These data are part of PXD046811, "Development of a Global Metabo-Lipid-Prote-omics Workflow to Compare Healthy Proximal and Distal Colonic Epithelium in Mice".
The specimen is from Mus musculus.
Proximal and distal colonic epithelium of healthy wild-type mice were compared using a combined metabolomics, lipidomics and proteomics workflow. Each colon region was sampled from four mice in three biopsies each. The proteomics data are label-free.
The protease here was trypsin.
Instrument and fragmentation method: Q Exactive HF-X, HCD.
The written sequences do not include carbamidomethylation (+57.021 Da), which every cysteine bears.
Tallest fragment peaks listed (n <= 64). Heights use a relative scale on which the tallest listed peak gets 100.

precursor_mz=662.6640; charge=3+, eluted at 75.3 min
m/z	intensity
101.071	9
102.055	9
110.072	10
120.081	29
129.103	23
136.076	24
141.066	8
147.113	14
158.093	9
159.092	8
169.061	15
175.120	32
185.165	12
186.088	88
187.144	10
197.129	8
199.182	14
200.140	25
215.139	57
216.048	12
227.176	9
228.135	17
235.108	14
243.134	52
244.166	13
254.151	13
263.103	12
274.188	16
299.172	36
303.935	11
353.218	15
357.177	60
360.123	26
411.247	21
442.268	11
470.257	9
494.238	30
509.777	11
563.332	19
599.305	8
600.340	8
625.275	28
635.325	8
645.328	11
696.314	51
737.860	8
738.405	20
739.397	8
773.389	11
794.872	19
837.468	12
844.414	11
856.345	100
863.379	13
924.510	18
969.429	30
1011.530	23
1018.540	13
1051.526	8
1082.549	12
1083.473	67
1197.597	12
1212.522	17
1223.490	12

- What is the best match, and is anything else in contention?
  ANLVDFEDASSVNNVHVR (0.99)

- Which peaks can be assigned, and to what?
  - 186.088: b(2)+
- 299.172: b(3)+
- 175.120: y(1)+
- 120.081: Imm-F
- 1011.530: y(9)+
- 411.247: y(3)+
- 738.405: y(6)+
- 794.872: y(14)++
- 924.510: y(8)+
- 274.188: y(2)+
- 169.061: b(2)-NH3+
- 837.468: y(7)+
- 1197.597: y(11)+
- 844.414: y(15)++
- 110.072: Imm-H
- 158.093: a(2)+
- 102.055: Imm-E
- 599.305: y(11)++

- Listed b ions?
  b2 and b3.